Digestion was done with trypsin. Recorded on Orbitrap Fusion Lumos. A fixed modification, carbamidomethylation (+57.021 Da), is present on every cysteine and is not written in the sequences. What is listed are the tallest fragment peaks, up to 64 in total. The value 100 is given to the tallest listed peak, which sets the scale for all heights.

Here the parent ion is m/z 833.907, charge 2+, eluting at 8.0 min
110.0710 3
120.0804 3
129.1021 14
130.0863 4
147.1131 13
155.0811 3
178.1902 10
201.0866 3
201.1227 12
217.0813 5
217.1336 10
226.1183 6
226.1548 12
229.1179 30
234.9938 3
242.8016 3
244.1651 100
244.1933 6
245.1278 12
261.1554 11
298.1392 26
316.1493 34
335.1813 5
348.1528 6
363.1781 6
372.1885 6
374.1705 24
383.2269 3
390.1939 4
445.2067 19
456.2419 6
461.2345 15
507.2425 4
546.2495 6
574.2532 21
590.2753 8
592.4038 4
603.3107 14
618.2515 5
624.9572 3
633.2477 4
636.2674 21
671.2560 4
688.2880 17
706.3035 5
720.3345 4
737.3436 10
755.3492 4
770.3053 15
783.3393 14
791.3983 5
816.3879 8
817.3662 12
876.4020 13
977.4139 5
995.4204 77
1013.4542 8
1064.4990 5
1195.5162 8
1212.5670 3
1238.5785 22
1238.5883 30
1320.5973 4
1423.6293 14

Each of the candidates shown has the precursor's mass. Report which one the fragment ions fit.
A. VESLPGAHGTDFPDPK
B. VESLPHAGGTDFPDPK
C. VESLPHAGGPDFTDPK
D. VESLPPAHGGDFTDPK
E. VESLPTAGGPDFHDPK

VESLPGAHGTDFPDPK, labeled A. Counting the matched b and y ions gives 13 for A, 11 for B, 8 for C, 6 for D and 6 for E.

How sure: secure
Marked peaks: 110.07 -> immonium H, 120.08 -> immonium F, 129.10 -> y(1)-H2O, 130.09 -> y(1)-NH3, 147.11 -> y(1), 201.12 -> a(2), 226.12 -> int. PGA, 226.15 -> y(2)-H2O, 229.12 -> b(2), 244.17 -> y(2), 298.14 -> b(3)-H2O, 316.15 -> b(3), 363.18 -> int. PGAH, 456.24 -> y(4), 507.24 -> y(9)²⁺, 603.31 -> y(5), 791.40 -> b(8), 876.40 -> y(8), 1013.45 -> y(9), 1064.50 -> b(11), 1238.58 -> y(12), 1423.63 -> b(14)